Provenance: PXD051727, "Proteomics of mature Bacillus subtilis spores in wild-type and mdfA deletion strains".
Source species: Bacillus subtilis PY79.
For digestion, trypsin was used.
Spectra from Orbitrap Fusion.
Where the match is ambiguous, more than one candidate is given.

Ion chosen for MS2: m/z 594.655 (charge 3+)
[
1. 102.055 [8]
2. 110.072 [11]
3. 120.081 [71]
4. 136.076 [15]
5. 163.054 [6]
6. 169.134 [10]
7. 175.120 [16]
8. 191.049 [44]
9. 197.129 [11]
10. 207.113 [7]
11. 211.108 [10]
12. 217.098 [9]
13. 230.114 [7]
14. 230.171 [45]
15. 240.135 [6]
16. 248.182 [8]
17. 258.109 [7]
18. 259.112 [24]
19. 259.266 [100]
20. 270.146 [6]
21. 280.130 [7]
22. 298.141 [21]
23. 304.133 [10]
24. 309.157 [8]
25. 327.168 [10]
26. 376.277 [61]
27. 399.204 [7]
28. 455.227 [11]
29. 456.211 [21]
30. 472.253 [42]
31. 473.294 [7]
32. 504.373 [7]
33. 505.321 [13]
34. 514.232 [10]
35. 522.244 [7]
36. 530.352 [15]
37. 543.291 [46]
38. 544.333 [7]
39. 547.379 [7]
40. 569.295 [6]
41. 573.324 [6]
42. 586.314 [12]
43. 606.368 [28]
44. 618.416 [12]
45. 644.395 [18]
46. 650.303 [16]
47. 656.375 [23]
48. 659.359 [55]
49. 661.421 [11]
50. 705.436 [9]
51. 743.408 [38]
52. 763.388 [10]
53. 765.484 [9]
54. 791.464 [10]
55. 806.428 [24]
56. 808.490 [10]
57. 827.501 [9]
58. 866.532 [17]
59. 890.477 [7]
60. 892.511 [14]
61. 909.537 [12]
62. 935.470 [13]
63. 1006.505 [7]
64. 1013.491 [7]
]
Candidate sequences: {"[+229.1629]-ATAADFEAAVTEK[+229.1629]": "90%"}
Mods: a TMT 6/10/11-plex tag on the N-terminus and a TMT 6/10/11-plex tag on K13
Monoisotopic mass: 1780.9613 Da
Cleavages seen: 10 of 12
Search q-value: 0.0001
From protein: Putative aminotransferase YugH (yugH, Q795M6)
Position in protein: 150-162
Protein's organism: Bacillus subtilis
Stretches of unproven order: A1-A3
Annotated peaks: 376.277 y1, 505.321 y2, 606.368 y3, 705.436 y4, 473.294 b3, 544.333 b4, 659.359 b5, 806.428 b6, 935.470 b7, 1006.505 b8, 258.109 internal-AAD, 102.055 immonium E, 120.081 immonium F, 230.171 tag ion